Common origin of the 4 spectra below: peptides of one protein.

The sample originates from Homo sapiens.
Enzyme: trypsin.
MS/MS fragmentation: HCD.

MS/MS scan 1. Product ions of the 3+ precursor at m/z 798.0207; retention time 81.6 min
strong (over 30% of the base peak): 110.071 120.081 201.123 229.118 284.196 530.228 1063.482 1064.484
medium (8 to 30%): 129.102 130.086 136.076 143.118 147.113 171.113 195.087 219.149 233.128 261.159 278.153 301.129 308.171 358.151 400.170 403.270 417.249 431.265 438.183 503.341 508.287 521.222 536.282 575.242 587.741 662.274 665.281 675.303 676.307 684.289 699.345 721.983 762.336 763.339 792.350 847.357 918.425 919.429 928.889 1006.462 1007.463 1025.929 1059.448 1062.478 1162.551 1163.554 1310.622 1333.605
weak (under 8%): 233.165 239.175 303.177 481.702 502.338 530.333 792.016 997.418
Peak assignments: 530.228 is y(8)++ | 201.123 is a(2) | 284.196 is int(ILG) | 229.118 is b(2) | 110.071 is Imm-H | 120.081 is Imm-F | 662.274 is y(5) | 1059.448 is y(8) | 536.282 is b(5) | 400.170 is y(6)++ | 129.102 is y(1)-H2O | 928.889 is y(15)++ | 171.113 is int(LG) | 1333.605 is b(12) | 699.345 is b(6) | 147.113 is y(1) | 847.357 is y(14)++ | 438.183 is y(3) | 508.287 is a(5) | 195.087 is int(GH) | 587.741 is y(9)++ | 721.983 is y(18)+++ | 1025.929 is y(17)++ | 278.153 is y(2) | 358.151 is int(GHY) | 684.289 is y(17)+++ | 575.242 is y(4) | 792.350 is precursor-NH3+++ | 521.222 is y(8)-H2O++ | 143.118 is int(LG-CO) | 130.086 is y(1)-NH3 | 308.171 is int(LGH) | 301.129 is int(HY) | 136.076 is Imm-Y | 997.418 is y(16)++ | 481.702 is y(7)++ | 792.016 is precursor-H2O+++
ID: DILGHYVGSFEDPYHSHC[Carbamidomethyl]MK (99%)

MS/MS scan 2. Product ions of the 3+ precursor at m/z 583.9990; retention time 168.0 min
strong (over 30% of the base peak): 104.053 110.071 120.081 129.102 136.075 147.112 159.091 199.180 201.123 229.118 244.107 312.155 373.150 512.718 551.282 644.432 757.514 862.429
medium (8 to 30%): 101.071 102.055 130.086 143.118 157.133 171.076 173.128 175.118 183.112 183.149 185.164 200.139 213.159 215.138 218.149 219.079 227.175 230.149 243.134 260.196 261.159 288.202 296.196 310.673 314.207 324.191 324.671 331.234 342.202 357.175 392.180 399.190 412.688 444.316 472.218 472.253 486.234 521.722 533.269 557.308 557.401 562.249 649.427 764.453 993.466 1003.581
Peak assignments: 644.432 is y(6) | 129.102 is y(1)-H2O | 120.081 is Imm-F | 104.053 is Imm-M | 147.112 is y(1) | 862.429 is b(8) | 757.514 is y(7) | 551.282 is b(5) | 201.123 is y(2)-NH3 | 312.155 is int(PVD) | 314.207 is y(3)-NH3 | 331.234 is y(3) | 444.316 is y(4) | 218.149 is y(2) | 200.139 is y(2)-H2O | 130.086 is y(1)-NH3 | 993.466 is b(9) | 1003.581 is y(9) | 324.671 is b(6)++ | 230.149 is b(2) | 533.269 is b(5)-H2O | 557.401 is y(5)
ID: TKFSSPVDMLSILLAK (99%)

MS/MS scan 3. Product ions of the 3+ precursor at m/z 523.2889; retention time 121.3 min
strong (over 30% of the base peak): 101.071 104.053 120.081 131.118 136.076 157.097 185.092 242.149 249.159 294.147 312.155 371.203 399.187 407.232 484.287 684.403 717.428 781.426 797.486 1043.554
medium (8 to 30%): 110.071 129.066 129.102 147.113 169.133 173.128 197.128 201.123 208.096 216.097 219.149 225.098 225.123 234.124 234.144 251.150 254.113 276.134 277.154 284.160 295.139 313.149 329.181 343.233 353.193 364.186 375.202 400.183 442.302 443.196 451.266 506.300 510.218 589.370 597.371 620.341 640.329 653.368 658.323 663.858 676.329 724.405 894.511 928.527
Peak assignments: 684.403 is y(6) | 242.149 is b(2) | 371.203 is y(3) | 484.287 is y(4) | 312.155 is b(3)-NH3 | 104.053 is Imm-M | 399.187 is int(SPVD) | 1043.554 is y(9) | 797.486 is y(7) | 101.071 is Imm-Q | 313.149 is int(QSP) | 234.144 is y(2) | 110.071 is Imm-H | 129.102 is y(1)-H2O | 225.123 is b(2)-NH3 | 329.181 is b(3) | 597.371 is y(5) | 147.113 is y(1) | 620.341 is y(11)++ | 928.527 is y(8) | 640.329 is b(6) | 663.858 is y(12)++ | 284.160 is int(SPV) | 451.266 is int(SILH) | 353.193 is y(3)-H2O | 295.139 is int(QSP-H2O) | 443.196 is int(PVDM)
ID: IQSPVDMLSILHSK (99%)

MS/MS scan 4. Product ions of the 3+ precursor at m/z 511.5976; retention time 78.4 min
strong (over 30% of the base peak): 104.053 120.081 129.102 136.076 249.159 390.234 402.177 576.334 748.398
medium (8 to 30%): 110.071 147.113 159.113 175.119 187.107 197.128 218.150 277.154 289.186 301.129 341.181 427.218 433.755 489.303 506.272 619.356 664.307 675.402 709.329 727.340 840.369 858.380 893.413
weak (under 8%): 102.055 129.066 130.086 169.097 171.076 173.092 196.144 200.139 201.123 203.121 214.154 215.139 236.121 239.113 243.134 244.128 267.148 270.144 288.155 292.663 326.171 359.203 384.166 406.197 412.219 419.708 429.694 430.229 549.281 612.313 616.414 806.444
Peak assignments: 576.334 is y(6) | 136.076 is Imm-Y | 104.053 is Imm-M | 390.234 is y(4) | 129.102 is y(1)-H2O | 402.177 is b(3) | 301.129 is b(2) | 727.340 is b(6) | 110.071 is Imm-H | 675.402 is y(7) | 840.369 is b(7)-H2O | 858.380 is b(7) | 218.150 is y(2) | 489.303 is y(5) | 289.186 is y(3) | 147.113 is y(1) | 709.329 is b(6)-H2O | 187.107 is y(4)-NH3++ | 427.218 is int(TPLD) | 270.144 is int(SVT-H2O) | 288.155 is int(SVT) | 326.171 is int(PLD) | 130.086 is y(1)-NH3 | 200.139 is y(2)-H2O | 173.092 is int(TA) | 201.123 is y(2)-NH3 | 612.313 is b(5) | 239.113 is int(HT) | 384.166 is b(3)-H2O | 244.128 is int(TAA) | 806.444 is y(8) | 429.694 is b(7)++
ID: YHTPLDMVSVTAAK (99%)

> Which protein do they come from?
Nebulin (NEB, P20929).